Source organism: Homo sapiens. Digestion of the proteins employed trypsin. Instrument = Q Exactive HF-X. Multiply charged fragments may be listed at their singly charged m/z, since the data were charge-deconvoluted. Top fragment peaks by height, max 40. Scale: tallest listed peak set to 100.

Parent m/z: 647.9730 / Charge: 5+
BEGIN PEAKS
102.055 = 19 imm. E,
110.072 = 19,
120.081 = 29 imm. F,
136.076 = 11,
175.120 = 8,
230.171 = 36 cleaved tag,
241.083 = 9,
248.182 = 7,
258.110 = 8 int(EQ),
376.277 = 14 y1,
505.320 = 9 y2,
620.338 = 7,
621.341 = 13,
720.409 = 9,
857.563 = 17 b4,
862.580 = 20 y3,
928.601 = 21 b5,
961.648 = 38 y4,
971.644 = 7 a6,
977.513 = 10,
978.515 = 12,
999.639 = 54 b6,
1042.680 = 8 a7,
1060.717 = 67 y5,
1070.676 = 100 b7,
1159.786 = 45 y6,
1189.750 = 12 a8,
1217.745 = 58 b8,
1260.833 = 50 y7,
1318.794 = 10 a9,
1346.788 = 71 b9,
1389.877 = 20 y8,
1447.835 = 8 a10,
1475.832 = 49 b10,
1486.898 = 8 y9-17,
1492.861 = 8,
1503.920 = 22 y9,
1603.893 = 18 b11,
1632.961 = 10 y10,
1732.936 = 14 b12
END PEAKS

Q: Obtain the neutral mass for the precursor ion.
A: (m/z − 1.00728) × 5 = 3234.829 Da.

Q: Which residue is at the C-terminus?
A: Residue: lysine (K).

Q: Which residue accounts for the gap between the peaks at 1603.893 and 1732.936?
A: Observed 129.043, residue mass 129.043, matched to glutamate (E).

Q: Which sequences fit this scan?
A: [+229.1629]-AAQK[+229.1629]AAAFEEQENETVVVK[+229.1629]EK[+229.1629]
ID confidence: 99%
Alternative assignments: nothing close

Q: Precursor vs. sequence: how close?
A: Against the calculated m/z of 647.9727, the error is +0.5 ppm.

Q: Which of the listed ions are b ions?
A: b4, b5, b6, b7, b8, b9, b10, b11 and b12.